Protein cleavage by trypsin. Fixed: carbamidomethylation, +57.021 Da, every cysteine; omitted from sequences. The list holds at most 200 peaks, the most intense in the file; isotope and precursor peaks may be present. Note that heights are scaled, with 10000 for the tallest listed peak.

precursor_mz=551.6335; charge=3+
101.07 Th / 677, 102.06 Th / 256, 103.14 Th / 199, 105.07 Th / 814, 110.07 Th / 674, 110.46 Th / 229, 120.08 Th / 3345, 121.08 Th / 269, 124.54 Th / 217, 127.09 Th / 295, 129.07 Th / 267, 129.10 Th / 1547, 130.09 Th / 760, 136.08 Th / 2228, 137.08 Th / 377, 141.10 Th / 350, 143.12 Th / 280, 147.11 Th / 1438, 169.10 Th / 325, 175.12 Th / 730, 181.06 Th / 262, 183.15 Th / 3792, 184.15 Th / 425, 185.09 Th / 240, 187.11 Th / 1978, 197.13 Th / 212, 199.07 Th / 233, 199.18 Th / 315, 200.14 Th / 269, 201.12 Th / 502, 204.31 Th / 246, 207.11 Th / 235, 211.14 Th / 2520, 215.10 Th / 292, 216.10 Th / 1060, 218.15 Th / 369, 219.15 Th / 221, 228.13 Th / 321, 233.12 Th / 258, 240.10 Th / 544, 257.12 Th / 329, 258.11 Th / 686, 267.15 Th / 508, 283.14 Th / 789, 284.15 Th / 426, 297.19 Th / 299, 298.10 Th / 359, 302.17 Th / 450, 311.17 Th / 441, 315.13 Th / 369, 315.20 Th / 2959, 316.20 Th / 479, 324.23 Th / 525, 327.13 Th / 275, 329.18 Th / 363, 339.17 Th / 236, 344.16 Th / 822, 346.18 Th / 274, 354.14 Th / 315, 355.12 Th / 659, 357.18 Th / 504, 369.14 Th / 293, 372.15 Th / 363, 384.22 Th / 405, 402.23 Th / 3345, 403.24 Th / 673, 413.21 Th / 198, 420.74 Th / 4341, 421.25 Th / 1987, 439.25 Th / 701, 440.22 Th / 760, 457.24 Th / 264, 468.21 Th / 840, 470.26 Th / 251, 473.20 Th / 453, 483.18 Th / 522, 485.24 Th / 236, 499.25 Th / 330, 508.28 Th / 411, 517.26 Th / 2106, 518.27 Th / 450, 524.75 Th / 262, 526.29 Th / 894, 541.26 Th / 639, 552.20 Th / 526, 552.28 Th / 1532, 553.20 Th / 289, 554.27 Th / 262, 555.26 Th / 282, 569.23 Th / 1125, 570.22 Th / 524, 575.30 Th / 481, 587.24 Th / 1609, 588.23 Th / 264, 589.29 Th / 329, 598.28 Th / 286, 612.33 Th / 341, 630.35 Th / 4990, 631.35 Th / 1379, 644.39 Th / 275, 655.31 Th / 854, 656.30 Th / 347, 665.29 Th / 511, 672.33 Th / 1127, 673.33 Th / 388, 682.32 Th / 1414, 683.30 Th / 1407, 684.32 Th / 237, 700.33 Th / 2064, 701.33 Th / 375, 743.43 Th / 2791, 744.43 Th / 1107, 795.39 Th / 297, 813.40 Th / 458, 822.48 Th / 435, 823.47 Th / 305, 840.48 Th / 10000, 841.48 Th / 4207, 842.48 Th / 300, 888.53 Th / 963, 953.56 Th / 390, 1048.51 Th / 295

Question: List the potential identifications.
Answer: SQQEGGILPLLDSPAK
How sure: 99%

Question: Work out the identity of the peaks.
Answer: 147.11 -> y1+ | 218.15 -> y2+ | 315.20 -> y3+ | 402.23 -> y4+ | 517.26 -> y5+ | 630.35 -> y6+ | 743.43 -> y7+ | 840.48 -> y8+ | 420.74 -> y8++ | 953.56 -> y9+ | 216.10 -> b2+ | 344.16 -> b3+ | 473.20 -> b4+ | 587.24 -> b6+ | 700.33 -> b7+ | 813.40 -> b8+ | 129.10 -> y1-H2O+ | 130.09 -> y1-NH3+ | 200.14 -> y2-H2O+ | 201.12 -> y2-NH3+ | 297.19 -> y3-H2O+ | 384.22 -> y4-H2O+ | 499.25 -> y5-H2O+ | 612.33 -> y6-H2O+ | 822.48 -> y8-H2O+ | 199.07 -> b2-NH3+ | 327.13 -> b3-NH3+ | 569.23 -> b6-H2O+ | 570.22 -> b6-NH3+ | 682.32 -> b7-H2O+ | 683.30 -> b7-NH3+ | 795.39 -> b8-H2O+ | 672.33 -> a7+ | 141.10 -> int PA-CO | 169.10 -> int PA | 183.15 -> int LP-CO | 185.09 -> int SP | 211.14 -> int LP | 228.13 -> int GGI | 240.10 -> int QE-H2O | 257.12 -> int QQ | 258.11 -> int QE | 324.23 -> int ILP | 357.18 -> int EGGI | 372.15 -> int QEGG | 439.25 -> int PLLD | 526.29 -> int PLLDS | 101.07 -> immonium Q | 102.06 -> immonium E | 184.15 -> int LP-CO isotope | 316.20 -> y3+ isotope | 403.24 -> y4+ isotope | 421.25 -> y8++ isotope | 518.27 -> y5+ isotope | 631.35 -> y6+ isotope | 673.33 -> a7+ isotope | 701.33 -> b7+ isotope | 744.43 -> y7+ isotope | 841.48 -> y8+ isotope | 842.48 -> y8+ 2nd isotope

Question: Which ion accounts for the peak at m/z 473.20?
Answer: m/z 473.20 is due to b4+, that is, the first 4 residues (SQQE), charge 1+.

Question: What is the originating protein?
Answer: UDP-glucuronosyltransferase 1A7 (Ugt1a7, Q6ZQM8), residues 100 to 115.

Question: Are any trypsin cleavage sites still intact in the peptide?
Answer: It has none.